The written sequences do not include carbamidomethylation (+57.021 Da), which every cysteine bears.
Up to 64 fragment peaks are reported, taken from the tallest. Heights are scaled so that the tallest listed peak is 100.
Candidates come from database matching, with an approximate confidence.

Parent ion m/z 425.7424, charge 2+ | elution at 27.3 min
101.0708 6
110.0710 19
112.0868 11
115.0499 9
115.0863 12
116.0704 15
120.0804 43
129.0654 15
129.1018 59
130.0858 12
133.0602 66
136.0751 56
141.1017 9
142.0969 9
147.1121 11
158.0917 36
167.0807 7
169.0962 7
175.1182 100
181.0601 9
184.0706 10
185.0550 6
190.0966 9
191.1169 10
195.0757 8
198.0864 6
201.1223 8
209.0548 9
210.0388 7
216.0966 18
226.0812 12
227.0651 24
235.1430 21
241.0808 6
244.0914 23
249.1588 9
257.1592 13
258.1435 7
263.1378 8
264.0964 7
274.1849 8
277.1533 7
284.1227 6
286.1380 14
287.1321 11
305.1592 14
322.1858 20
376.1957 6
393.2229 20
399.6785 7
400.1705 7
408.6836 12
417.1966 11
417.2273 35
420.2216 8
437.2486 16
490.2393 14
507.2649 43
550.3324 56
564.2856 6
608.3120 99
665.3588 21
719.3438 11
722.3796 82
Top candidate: KGDIYVR
Confidence in the match: 0.99
Also possible: n/a
PTMs: none | Formula: C38H63N11O11 | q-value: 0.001 | Taxon: Brugia malayi | Neutral mass: 849.470 Da | Residues the ladder does not order: none
Annotated peaks: 175.1182 [y1] | 722.3796 [y6] | 136.0751 [imm Y] | 550.3324 [y4] | 158.0917 [y1-NH3] | 417.2273 [prec-NH3(2+)] | 665.3588 [y5] | 437.2486 [y3] | 286.1380 [int. GDI] | 257.1592 [y2-NH3] | 112.0868 [imm R-NH3] | 420.2216 [y3-NH3] | 274.1849 [y2] | 169.0962 [b2-NH3] | 284.1227 [b3-NH3]

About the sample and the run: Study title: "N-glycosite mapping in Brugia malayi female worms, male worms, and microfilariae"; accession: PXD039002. The sample material stems from Brugia malayi. Cleavage enzyme: trypsin. The measurements used Q Exactive as the mass spectrometer and HCD for fragmentation.